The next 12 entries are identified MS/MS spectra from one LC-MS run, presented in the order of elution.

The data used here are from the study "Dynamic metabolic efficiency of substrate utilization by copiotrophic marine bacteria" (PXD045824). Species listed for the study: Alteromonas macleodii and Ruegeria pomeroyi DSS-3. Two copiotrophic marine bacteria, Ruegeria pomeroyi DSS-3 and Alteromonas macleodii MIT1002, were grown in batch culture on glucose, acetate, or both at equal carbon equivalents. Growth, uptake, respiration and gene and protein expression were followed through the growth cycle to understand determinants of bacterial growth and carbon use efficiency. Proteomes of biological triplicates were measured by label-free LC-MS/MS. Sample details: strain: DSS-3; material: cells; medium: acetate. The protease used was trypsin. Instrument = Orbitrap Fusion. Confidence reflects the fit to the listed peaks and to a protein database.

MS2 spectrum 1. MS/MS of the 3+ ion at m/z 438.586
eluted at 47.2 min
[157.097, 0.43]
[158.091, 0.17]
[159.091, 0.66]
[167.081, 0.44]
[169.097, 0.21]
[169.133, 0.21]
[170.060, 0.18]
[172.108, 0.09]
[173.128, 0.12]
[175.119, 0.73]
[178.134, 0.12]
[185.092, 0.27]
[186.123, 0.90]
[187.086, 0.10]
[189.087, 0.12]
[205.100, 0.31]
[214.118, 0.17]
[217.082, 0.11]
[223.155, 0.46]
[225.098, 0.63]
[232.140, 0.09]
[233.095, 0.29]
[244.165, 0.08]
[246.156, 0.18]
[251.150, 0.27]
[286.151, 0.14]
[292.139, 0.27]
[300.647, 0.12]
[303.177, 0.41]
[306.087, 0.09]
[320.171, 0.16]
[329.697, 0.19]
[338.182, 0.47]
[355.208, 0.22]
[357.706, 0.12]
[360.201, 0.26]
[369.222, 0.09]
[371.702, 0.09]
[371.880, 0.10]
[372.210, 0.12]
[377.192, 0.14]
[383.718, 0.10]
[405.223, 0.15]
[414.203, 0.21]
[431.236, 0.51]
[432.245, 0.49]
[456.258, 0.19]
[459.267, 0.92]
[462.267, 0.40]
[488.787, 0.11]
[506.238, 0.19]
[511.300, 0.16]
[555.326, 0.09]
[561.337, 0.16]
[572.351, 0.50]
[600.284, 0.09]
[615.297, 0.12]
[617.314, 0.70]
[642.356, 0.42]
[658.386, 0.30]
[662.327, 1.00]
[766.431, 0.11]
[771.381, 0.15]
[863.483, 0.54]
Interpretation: ISHIPGHIVQGR
Estimated confidence: 0.99
Other candidates: none in contention
Calculated monoisotopic mass: 1312.7364 Da | Protein match: Proline iminopeptidase (pip, Q5LWK9) | Residues: 251-262 | Precursor neutral mass: 1312.736 Da
What each peak is: 459.267 = y4+, 175.119 = y1+, 863.483 = y8+, 572.351 = y5+, 432.245 = y8++, 338.182 = b3+, 292.139 = PGH internal, 360.201 = y3+, 355.208 = y6++, 158.091 = y1-NH3+, 320.171 = b3-H2O+, 405.223 = HIPG internal, 173.128 = a2+, 372.210 = y10+++ 13C, 766.431 = y7+, 488.787 = y9++, 383.718 = y7++, 371.880 = y10+++, 371.702 = b7++, 555.326 = y5-NH3+, 232.140 = y2+

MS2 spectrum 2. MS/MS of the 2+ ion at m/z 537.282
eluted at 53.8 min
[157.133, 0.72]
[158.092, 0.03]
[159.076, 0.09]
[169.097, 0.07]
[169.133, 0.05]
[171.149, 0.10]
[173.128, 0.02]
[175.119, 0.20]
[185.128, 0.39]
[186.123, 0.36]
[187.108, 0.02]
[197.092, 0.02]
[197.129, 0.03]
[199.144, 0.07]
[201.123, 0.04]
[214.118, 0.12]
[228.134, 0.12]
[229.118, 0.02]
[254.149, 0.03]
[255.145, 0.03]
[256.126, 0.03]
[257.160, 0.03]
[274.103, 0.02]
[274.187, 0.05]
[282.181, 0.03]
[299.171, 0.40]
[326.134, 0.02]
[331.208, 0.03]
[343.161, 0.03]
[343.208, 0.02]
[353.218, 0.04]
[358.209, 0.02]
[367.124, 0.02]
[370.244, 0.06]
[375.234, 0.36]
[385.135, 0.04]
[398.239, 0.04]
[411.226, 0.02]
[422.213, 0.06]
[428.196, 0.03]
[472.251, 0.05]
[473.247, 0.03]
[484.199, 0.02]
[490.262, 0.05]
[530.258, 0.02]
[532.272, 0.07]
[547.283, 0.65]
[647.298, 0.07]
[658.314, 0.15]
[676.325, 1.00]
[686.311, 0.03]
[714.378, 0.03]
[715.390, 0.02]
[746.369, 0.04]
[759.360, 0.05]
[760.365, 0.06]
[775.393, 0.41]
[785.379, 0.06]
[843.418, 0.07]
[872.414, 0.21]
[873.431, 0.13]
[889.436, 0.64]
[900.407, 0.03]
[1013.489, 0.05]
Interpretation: ALNVEGDTVR
Estimated confidence: 0.99
Other candidates: none in contention
Calculated monoisotopic mass: 1072.5513 Da | Protein match: Iron-sulfur cluster carrier protein (SPO1803, Q5LSG5) | Residues: 31-40 | Precursor neutral mass: 1072.549 Da
What each peak is: 676.325 = y6+, 157.133 = a2+, 547.283 = y5+, 889.436 = y8+, 775.393 = y7+, 299.171 = b3+, 185.128 = b2+, 186.123 = NV-CO internal, 375.234 = y3+, 872.414 = y8-NH3+, 175.119 = y1+, 658.314 = y6-H2O+, 228.134 = LN internal, 214.118 = NV internal, 370.244 = a4+, 472.251 = y4-H2O+, 274.187 = y2+, 490.262 = y4+, 201.123 = TV internal, 398.239 = b4+, 257.160 = y2-NH3+, 343.161 = NVE internal, 158.092 = y1-NH3+, 229.118 = VE internal, 173.128 = TV-CO internal, 274.103 = GDT internal, 358.209 = y3-NH3+, 530.258 = y5-NH3+

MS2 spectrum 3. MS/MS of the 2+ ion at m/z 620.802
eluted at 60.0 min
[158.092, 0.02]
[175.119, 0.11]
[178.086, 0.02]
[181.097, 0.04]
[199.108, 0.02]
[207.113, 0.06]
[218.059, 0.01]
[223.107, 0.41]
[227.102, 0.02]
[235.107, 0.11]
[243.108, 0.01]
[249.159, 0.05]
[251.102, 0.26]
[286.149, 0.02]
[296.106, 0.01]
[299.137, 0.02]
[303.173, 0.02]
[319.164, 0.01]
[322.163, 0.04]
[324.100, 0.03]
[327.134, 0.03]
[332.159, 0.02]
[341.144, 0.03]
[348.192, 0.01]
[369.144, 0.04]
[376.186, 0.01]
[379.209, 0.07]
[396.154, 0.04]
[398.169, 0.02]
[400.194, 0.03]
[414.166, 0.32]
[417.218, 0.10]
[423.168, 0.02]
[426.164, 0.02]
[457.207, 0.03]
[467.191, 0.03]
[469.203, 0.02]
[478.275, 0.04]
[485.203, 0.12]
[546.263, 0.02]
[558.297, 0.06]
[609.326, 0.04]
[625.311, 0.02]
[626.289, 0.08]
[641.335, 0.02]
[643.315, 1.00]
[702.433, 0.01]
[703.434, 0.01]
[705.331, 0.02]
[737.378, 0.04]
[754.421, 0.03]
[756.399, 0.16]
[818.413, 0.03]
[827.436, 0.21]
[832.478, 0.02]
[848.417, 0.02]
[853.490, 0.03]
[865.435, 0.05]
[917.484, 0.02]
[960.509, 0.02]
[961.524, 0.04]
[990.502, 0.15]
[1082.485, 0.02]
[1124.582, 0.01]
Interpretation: SYYAIPENQR
Estimated confidence: 0.99
Other candidates: none in contention
Calculated monoisotopic mass: 1239.5884 Da | Protein match: DNA-binding protein, putative (SPO2959, Q5LP89) | Residues: 100-109 | Precursor neutral mass: 1239.589 Da
What each peak is: 643.315 = y5+, 223.107 = a2+, 414.166 = b3+, 251.102 = b2+, 827.436 = y7+, 756.399 = y6+, 990.502 = y8+, 485.203 = b4+, 235.107 = YA internal, 175.119 = y1+, 417.218 = y3+, 626.289 = y5-NH3+, 207.113 = YA-CO internal, 396.154 = b3-H2O+, 322.163 = y5++, 467.191 = b4-H2O+, 457.207 = a4+, 341.144 = PEN internal, 400.194 = y3-NH3+, 327.134 = YY internal, 299.137 = YY-CO internal, 469.203 = PENQ internal, 227.102 = PE internal, 158.092 = y1-NH3+, 286.149 = y2-NH3+, 625.311 = y5-H2O+, 546.263 = y4+, 199.108 = PE-CO internal, 398.169 = YYA internal, 348.192 = YAI internal, 243.108 = NQ internal

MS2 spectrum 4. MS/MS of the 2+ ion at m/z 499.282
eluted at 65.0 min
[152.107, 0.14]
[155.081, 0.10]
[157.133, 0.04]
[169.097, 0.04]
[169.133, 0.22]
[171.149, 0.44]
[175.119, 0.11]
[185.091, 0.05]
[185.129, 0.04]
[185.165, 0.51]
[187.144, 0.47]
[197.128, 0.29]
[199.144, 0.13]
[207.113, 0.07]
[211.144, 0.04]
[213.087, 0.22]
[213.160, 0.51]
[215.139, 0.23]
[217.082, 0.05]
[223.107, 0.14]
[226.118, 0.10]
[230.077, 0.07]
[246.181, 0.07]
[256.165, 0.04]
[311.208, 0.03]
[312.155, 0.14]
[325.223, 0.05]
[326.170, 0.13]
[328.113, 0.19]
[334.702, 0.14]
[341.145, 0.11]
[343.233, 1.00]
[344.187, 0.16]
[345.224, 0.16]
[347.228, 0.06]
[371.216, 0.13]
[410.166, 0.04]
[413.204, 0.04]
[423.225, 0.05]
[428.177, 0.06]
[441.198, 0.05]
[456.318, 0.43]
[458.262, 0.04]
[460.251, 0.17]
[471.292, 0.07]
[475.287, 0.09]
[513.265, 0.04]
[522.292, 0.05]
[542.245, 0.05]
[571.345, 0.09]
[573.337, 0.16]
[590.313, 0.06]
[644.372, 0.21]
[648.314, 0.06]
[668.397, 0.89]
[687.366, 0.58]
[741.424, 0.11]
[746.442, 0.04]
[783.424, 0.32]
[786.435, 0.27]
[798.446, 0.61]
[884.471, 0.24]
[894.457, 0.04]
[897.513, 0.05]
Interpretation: LTDPDLPVK
Estimated confidence: 0.99
Other candidates: none in contention
Calculated monoisotopic mass: 996.5492 Da | Protein match: Electron transfer flavoprotein-ubiquinone oxidoreductase (SPO0316, Q5LXA0) | Residues: 472-480 | Precursor neutral mass: 996.549 Da
What each peak is: 343.233 = y3+, 668.397 = y6+, 187.144 = a2+, 456.318 = y4+, 783.424 = y7+, 197.128 = b2-H2O+, 884.471 = y8+, 215.139 = b2+, 328.113 = DPD internal, 334.702 = y6++, 312.155 = b3-H2O+, 326.170 = PDL internal, 571.345 = y5+, 246.181 = y2+, 522.292 = PDLPV internal, 325.223 = y3-H2O+, 441.198 = DPDL internal, 423.225 = PDLP internal, 542.245 = b5+
Likely co-fragmented peptide: VVGPALDAVR/2 at m/z 498.80, with 175.119 = y1+, 199.144 = b2+, 256.165 = b3+, 345.224 = y3+, 460.251 = y4+, 573.337 = y5+, 644.372 = y6+, 741.424 = y7+, 798.446 = y8+, 897.513 = y9+

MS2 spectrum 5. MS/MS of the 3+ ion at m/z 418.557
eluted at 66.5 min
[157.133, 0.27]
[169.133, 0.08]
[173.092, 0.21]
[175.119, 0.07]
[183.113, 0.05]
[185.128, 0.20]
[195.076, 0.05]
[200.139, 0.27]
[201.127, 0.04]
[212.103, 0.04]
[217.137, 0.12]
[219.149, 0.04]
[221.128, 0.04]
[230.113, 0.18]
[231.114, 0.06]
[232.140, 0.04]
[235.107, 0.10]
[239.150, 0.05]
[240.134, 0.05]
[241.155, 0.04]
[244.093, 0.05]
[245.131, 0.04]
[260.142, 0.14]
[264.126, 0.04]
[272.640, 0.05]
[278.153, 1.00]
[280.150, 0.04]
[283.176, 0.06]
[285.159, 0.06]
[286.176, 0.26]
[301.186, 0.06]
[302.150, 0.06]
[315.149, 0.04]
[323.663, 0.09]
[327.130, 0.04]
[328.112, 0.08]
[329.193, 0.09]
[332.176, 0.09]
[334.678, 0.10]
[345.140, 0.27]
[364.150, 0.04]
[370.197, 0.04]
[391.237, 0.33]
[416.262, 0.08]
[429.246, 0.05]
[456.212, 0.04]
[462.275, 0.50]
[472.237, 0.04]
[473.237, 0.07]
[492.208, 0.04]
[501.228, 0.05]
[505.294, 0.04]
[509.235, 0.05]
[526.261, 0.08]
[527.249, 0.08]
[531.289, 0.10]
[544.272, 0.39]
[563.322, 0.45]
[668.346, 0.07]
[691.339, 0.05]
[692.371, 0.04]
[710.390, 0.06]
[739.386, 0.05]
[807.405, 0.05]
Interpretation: AKTQDFTAIMK
Estimated confidence: 0.99
Other candidates: none in contention
Calculated monoisotopic mass: 1252.6486 Da | Protein match: Phasin, PhaP (phaP, Q5LTW7) | Residues: 2-12 | Precursor neutral mass: 1252.649 Da
What each peak is: 278.153 = y2+, 462.275 = y4+, 563.322 = y5+, 544.272 = b5+, 391.237 = y3+, 157.133 = AI-CO internal, 200.139 = b2+, 345.140 = TQD internal, 286.176 = TAI internal, 173.092 = TA internal, 185.128 = AI internal, 230.113 = TQ internal, 260.142 = y2-H2O+, 217.137 = IM-CO internal, 526.261 = b5-H2O+, 527.249 = b5-NH3+, 473.237 = KTQD internal, 710.390 = y6+, 283.176 = b3-H2O+, 301.186 = b3+, 807.405 = y7-H2O+, 429.246 = b4+, 183.113 = b2-NH3+, 272.640 = b5++, 244.093 = QD internal, 691.339 = b6+, 492.208 = TQDF internal, 245.131 = IM internal, 212.103 = TQ-H2O internal, 364.150 = DFT internal, 264.126 = b5-NH3++, 327.130 = TQD-H2O internal

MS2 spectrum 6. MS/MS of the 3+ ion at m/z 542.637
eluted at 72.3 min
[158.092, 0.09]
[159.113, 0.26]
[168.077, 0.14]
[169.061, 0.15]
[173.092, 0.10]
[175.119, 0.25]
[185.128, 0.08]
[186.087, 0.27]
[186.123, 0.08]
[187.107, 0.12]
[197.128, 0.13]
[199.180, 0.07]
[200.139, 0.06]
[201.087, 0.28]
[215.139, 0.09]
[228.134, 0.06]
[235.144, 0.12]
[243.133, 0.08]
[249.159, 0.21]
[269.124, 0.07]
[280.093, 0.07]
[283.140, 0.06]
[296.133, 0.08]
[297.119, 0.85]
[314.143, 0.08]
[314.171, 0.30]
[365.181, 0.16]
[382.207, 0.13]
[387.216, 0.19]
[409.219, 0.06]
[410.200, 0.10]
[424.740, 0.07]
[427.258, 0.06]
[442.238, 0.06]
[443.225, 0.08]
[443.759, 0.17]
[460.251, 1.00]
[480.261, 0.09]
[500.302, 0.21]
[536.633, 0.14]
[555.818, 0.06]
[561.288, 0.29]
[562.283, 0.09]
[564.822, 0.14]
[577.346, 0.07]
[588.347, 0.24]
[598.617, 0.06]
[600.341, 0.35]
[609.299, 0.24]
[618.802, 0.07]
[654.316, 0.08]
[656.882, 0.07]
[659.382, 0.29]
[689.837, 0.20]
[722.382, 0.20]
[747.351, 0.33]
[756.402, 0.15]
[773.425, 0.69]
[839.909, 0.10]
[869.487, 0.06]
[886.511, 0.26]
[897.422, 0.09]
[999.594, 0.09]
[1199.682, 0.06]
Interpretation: QGQIAELINAKPTSR
Estimated confidence: 0.99
Other candidates: none in contention
Calculated monoisotopic mass: 1624.8897 Da | Protein match: Chromosome partition protein Smc (smc, Q5LNH7) | Residues: 146-160 | Precursor neutral mass: 1624.889 Da
What each peak is: 460.251 = y4+, 297.119 = b3-NH3+, 773.425 = y7+, 600.341 = y11++, 314.171 = IAE internal, 659.382 = y6+, 201.087 = AE internal, 186.087 = b2+, 886.511 = y8+, 175.119 = y1+, 588.347 = y5+, 609.299 = b6-H2O+, 500.302 = y9++, 722.382 = b7-H2O+, 387.216 = y7++, 443.759 = y8++, 169.061 = b2-NH3+, 756.402 = y7-NH3+, 564.822 = y10++, 536.633 = parent-H2O+++, 168.077 = b2-H2O+, 410.200 = b4-NH3+, 173.092 = AE-CO internal, 215.139 = EL-CO internal, 158.092 = a2+, 480.261 = b5-H2O+, 999.594 = y9+, 296.133 = b3-H2O+, 443.225 = y4-NH3+, 185.128 = IA internal, 243.133 = EL internal, 314.143 = b3+, 656.882 = y12++, 409.219 = b4-H2O+, 200.139 = AK internal, 228.134 = IN internal, 555.818 = y10-H2O++, 442.238 = y4-H2O+, 869.487 = y8-NH3+, 1199.682 = y11+

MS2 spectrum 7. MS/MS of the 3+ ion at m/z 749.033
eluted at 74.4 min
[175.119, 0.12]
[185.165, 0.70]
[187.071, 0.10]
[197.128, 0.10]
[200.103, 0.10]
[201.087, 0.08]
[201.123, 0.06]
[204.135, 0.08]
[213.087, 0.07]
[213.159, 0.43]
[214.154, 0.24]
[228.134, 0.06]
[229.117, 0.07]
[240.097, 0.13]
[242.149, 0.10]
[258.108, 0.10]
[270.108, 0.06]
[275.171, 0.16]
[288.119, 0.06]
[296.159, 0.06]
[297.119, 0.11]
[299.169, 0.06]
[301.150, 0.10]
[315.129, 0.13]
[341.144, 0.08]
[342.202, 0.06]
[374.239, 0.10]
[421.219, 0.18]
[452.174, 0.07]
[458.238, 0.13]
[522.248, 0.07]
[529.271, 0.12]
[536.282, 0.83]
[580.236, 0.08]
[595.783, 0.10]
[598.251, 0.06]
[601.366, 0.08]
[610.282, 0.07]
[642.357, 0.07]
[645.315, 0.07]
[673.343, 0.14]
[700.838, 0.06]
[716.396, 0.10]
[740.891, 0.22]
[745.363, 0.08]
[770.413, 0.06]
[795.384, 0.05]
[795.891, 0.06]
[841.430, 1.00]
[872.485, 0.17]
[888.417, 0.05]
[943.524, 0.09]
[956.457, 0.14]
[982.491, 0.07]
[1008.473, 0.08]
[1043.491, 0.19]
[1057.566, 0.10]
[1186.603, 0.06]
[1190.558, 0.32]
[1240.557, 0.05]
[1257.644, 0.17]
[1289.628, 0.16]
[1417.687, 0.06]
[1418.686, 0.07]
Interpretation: IVEQGETAQVFSDPAHPYTR
Estimated confidence: 0.99
Other candidates: none in contention
Calculated monoisotopic mass: 2244.0811 Da | Protein match: Peptide/opine/nickel uptake family ABC transporter, ATP-binding protein (SPO0098, Q5LWP9) | Residues: 496-515 | Precursor neutral mass: 2244.077 Da
What each peak is: 841.430 = y7+, 536.282 = y4+, 185.165 = a2+, 213.159 = b2+, 1190.558 = y10+, 1043.491 = y9+, 421.219 = y7++, 1289.628 = b12+, 673.343 = y5+, 240.097 = EQ-H2O internal, 315.129 = EQG internal, 175.119 = y1+, 297.119 = EQG-H2O internal, 258.108 = EQ internal, 595.783 = y10++, 187.071 = GE internal, 301.150 = TAQ internal, 200.103 = AQ internal, 645.315 = y11++, 1418.686 = y12+ 13C, 213.087 = DP internal, 229.117 = VE internal, 522.248 = y9++, 700.838 = y12-NH3++, 299.169 = AQV internal, 1417.687 = y12+, 795.891 = y14++ 13C, 342.202 = b3+, 288.119 = GET internal, 270.108 = GET-H2O internal, 201.123 = VE-CO internal, 228.134 = QV internal, 795.384 = y14++, 888.417 = y16++
Likely co-fragmented peptide: QIAENAGVDGAVVAGK/2 at m/z 749.89, with 204.135 = y2+, 242.149 = b2+, 275.171 = y3+, 374.239 = y4+, 601.366 = y7+, 716.396 = y8+, 872.485 = y10+, 943.524 = y11+, 1057.566 = y12+, 1186.603 = y13+, 1257.644 = y14+

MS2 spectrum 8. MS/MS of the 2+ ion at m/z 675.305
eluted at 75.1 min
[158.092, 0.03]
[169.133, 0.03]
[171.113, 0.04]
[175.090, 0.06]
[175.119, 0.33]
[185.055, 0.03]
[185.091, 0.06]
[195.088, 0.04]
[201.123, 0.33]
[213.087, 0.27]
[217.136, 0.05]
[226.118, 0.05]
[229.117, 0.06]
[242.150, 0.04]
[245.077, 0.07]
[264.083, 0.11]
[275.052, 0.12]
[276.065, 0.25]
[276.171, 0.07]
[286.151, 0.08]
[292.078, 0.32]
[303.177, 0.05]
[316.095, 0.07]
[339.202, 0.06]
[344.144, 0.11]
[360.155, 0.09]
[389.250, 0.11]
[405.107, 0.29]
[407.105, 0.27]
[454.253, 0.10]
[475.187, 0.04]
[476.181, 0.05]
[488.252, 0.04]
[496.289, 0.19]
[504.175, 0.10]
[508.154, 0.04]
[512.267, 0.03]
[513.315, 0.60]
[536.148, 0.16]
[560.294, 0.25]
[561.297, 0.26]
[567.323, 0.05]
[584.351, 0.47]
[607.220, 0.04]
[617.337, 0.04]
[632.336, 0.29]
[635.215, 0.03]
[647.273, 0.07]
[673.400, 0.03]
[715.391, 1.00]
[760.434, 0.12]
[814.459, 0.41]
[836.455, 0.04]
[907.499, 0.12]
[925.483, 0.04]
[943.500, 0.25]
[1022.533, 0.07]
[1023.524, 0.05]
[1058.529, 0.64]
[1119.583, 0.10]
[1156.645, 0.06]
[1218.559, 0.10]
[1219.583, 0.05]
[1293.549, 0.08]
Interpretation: MC[Carbamidomethyl]DEVMAPLQR
Estimated confidence: 0.99
Other candidates: none in contention
Calculated monoisotopic mass: 1348.5938 Da | Protein match: 3-methylmercaptopropionyl-CoA dehydrogenase (SPO0298, Q5LX82) | Residues: 47-57 | Precursor neutral mass: 1348.595 Da
What each peak is: 715.391 = y6+, 1058.529 = y9+, 513.315 = y4+, 584.351 = y5+, 814.459 = y7+, 175.119 = y1+, 292.078 = b2+, 405.107 = C[Carbamidomethyl]DE internal, 407.105 = b3+, 276.065 = C[Carbamidomethyl]D internal, 943.500 = y8+, 496.289 = y4-NH3+, 536.148 = b4+, 264.083 = a2+, 344.144 = DEV internal, 1218.559 = y10+, 504.175 = C[Carbamidomethyl]DEV internal, 360.155 = EVM internal, 286.151 = y2-NH3+, 245.077 = DE internal, 339.202 = PLQ internal, 303.177 = y2+, 567.323 = y5-NH3+, 242.150 = LQ internal, 925.483 = y8-H2O+, 475.187 = DEVM internal, 508.154 = a4+, 607.220 = a5+, 635.215 = b5+, 158.092 = y1-NH3+
Likely co-fragmented peptide: DIPDFKAGDTIR/2 at m/z 674.35, with 229.117 = b2+, 389.250 = y3+, 561.297 = y5+, 632.336 = y6+, 760.434 = y7+, 907.499 = y8+, 1119.583 = y10+

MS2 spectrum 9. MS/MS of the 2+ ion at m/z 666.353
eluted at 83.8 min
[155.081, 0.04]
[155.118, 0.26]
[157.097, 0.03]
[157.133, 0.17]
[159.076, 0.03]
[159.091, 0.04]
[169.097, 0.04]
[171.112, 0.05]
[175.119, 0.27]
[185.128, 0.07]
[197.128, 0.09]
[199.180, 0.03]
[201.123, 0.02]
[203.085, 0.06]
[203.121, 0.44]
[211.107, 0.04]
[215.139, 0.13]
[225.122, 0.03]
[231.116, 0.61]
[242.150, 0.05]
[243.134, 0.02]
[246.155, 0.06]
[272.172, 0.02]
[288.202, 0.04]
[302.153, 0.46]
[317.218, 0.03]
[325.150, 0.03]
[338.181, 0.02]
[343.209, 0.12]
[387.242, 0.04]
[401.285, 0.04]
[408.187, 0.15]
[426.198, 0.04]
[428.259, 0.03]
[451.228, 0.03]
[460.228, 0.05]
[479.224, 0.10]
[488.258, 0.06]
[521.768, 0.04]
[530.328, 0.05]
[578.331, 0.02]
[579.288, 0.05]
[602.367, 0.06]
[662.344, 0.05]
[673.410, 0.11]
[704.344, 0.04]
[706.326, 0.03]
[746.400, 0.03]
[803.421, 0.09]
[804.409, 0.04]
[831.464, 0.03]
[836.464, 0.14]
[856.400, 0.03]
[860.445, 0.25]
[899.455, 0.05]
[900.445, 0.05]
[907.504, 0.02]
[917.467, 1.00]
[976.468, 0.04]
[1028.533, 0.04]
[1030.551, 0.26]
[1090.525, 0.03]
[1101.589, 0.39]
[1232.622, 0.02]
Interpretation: VMAIGGGSEEILR
Estimated confidence: 0.99
Other candidates: none in contention
Calculated monoisotopic mass: 1330.6915 Da | Protein match: Acyl-CoA dehydrogenase (acdA-1, Q5LVX0) | Residues: 361-373 | Precursor neutral mass: 1330.691 Da
What each peak is: 917.467 = y9+, 231.116 = b2+, 302.153 = b3+, 203.121 = a2+, 1101.589 = y11+, 175.119 = y1+, 1030.551 = y10+, 860.445 = y8+, 157.133 = AI-CO internal, 215.139 = EI-CO internal, 803.421 = y7+, 185.128 = AI internal, 203.085 = MA internal, 171.112 = IG internal, 242.150 = AIG internal, 530.328 = y4+, 900.445 = y9-NH3+, 899.455 = y9-H2O+, 401.285 = y3+, 288.202 = y2+, 746.400 = y6+, 225.122 = EI-H2O internal, 243.134 = EI internal, 1232.622 = y12+

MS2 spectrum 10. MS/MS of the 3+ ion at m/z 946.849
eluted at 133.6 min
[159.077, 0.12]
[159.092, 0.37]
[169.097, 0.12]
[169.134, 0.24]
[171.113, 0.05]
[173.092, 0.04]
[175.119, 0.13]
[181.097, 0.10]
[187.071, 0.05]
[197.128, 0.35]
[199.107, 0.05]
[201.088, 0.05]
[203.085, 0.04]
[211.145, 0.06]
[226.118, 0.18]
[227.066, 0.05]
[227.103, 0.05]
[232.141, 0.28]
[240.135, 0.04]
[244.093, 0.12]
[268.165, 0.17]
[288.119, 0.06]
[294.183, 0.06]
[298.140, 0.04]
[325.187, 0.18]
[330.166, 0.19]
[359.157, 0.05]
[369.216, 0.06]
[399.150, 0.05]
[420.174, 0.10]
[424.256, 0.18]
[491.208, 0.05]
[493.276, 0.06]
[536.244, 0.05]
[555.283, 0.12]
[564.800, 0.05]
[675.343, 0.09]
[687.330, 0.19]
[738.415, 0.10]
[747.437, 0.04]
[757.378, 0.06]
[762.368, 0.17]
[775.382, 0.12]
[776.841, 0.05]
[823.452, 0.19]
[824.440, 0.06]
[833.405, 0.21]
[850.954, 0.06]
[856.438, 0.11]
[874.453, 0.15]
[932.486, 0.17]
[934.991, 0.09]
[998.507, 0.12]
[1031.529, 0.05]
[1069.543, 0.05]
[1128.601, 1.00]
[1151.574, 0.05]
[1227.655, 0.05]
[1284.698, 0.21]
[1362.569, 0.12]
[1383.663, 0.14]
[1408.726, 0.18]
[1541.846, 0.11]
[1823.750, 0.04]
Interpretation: AMVGTMALVPQVVSAVGVPVVASGGITDGR
Estimated confidence: 0.90
Other candidates: none in contention
Calculated monoisotopic mass: 2837.5143 Da | Protein match: Nitronate monooxygenase (SPOA0325, Q5LKQ6) | Residues: 193-222 | Precursor neutral mass: 2837.525 Da
What each peak is: 1128.601 = y12+, 232.141 = y2+, 1284.698 = y14+, 833.405 = y9+, 330.166 = ITD internal, 325.187 = VPQ internal, 424.256 = VPQV internal, 762.368 = y8+, 932.486 = y10+, 874.453 = b9+, 175.119 = y1+, 775.382 = b8+, 856.438 = b9-H2O+, 1541.846 = y17+, 675.343 = y7+, 757.378 = b8-H2O+, 564.800 = y12++, 1227.655 = y13+, 1031.529 = y11+, 203.085 = b2+

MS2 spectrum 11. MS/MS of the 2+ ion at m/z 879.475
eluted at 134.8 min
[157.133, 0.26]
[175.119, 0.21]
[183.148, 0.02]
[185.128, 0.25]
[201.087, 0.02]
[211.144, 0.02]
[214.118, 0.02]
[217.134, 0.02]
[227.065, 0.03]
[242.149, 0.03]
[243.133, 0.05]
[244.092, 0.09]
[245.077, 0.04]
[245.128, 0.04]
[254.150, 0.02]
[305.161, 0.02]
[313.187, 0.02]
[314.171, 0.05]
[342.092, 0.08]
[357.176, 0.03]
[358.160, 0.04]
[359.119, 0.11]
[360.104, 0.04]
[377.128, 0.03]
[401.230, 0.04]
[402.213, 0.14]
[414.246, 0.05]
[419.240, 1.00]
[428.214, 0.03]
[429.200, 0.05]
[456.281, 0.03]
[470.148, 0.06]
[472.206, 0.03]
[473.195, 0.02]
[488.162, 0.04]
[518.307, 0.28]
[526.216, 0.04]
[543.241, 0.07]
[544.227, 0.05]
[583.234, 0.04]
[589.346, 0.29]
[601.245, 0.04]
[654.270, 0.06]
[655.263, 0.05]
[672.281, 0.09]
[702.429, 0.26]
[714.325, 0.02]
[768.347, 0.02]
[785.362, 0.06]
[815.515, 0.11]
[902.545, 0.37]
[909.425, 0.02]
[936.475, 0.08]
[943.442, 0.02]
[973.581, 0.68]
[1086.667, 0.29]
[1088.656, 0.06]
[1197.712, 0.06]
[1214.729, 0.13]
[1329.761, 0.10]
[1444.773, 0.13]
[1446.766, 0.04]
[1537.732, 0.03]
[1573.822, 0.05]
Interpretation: ALEDDQLASLLAVPFR
Estimated confidence: 0.99
Other candidates: none in contention
Calculated monoisotopic mass: 1756.9359 Da | Protein match: ABC transporter, transmembrane ATP-binding protein, putative (SPO0574, Q5LVX1) | Residues: 682-697 | Precursor neutral mass: 1756.935 Da
What each peak is: 419.240 = y3+, 973.581 = y9+, 902.545 = y8+, 589.346 = y5+, 1086.667 = y10+, 518.307 = y4+, 702.429 = y6+, 157.133 = a2+, 185.128 = b2+, 175.119 = y1+, 402.213 = y3-NH3+, 1214.729 = y11+, 1444.773 = y13+, 815.515 = y7+, 359.119 = DDQ internal, 1329.761 = y12+, 244.092 = DQ internal, 672.281 = b6+, 342.092 = EDD-H2O internal, 654.270 = b6-H2O+, 785.362 = b7+, 314.171 = b3+, 1573.822 = y14+, 429.200 = b4+, 544.227 = b5+, 243.133 = LE internal, 655.263 = b6-NH3+, 360.104 = EDD internal, 245.077 = ED internal, 245.128 = PF internal, 526.216 = b5-H2O+, 488.162 = EDDQ internal, 358.160 = LED internal, 401.230 = y3-H2O+, 357.176 = DQL internal, 227.065 = ED-H2O internal, 242.149 = QL internal, 428.214 = DQLA internal, 472.206 = DDQL internal, 313.187 = QLA internal, 305.161 = y2-NH3+, 217.134 = PF-CO internal, 943.442 = b9+, 768.347 = b7-NH3+

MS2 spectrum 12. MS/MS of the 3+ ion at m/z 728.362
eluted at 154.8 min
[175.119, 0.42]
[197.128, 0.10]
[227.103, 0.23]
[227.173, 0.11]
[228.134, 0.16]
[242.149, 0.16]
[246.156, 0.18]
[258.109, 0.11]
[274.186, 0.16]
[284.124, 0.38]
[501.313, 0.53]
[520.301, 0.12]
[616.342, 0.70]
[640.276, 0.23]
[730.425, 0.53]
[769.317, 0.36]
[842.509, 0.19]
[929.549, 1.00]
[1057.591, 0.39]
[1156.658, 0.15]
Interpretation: [Gln->pyro-Glu]-QFPEGPMQEVQSLLDNIVR
Estimated confidence: 0.90
Other candidates: none in contention
Calculated monoisotopic mass: 2182.0729 Da | Protein match: DUF302 domain-containing protein (SPO3273, Q5LND8) | Residues: 160-178 | Precursor neutral mass: 2182.064 Da
What each peak is: 929.549 = y8+, 616.342 = y5+, 501.313 = y4+, 175.119 = y1+, 1057.591 = y9+, 284.124 = PEG internal, 227.103 = PE internal, 640.276 = PEGPMQ internal, 842.509 = y7+, 228.134 = VQ internal, 274.186 = y2+, 1156.658 = y10+, 520.301 = y9-H2O++, 258.109 = QE internal, 227.173 = LL internal